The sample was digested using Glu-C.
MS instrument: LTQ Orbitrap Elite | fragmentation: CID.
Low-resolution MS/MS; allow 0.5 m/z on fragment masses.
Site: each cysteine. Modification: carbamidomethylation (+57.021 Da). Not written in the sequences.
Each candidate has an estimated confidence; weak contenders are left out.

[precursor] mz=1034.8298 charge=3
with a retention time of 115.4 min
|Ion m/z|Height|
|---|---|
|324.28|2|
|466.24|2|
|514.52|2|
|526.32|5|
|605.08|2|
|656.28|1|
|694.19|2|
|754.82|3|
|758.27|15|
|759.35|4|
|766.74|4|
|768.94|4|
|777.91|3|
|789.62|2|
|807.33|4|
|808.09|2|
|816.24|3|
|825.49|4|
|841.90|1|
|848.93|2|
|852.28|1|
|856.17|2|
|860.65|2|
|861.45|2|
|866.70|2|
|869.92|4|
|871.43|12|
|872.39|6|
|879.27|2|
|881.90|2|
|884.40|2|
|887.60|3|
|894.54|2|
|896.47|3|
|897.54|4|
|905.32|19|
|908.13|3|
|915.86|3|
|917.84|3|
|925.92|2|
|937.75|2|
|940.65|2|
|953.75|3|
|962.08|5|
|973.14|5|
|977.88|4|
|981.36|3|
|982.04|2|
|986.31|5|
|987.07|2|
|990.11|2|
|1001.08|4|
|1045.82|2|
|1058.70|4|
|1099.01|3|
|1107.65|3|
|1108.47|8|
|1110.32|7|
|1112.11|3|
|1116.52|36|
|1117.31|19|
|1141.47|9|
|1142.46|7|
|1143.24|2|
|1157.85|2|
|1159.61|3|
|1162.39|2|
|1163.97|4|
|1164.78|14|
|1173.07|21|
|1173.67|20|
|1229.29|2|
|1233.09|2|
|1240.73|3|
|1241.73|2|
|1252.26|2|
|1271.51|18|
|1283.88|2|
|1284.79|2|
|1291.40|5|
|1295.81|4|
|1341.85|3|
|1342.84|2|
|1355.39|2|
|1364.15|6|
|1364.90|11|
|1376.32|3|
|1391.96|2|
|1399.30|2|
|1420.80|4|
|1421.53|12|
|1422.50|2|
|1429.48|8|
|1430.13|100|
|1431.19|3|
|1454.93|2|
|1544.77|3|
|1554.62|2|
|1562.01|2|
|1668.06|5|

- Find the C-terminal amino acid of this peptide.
  E, that is, glutamate.

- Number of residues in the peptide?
  Number of residues: 29.

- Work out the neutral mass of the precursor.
  A neutral mass of 3101.468 Da follows from (m/z − 1.00728) × 3.

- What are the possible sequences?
  GMYTGQFVYCGKNAALTVGNVLPVGEMPE [0.99]

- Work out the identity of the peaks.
  - y(7), 758.27
- y(8), 871.43
- y(11), 1141.47
- y(12), 1240.73
- y(22)++, 1159.61
- y(23)++, 1233.09
- y(26)++, 1376.32
- b(21)++, 1116.52
- b(22)++, 1173.07
- b(24)++, 1271.51
- b(26)++, 1364.15
- b(27)++, 1430.13
- b(27)-NH3++, 1421.53
- y(7) M+1, 759.35
- y(8) M+1, 872.39
- y(11) M+1, 1142.46
- y(12) M+1, 1241.73

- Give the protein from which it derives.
  Large ribosomal subunit protein uL2C (rpl803, P0CT72), residues 80 to 108.

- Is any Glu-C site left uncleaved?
  The sequence shows 1: after E26.

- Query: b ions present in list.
  b21, b22, b24, b26 and b27.

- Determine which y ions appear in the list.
  y7, y8, y11, y12, y22, y23 and y26.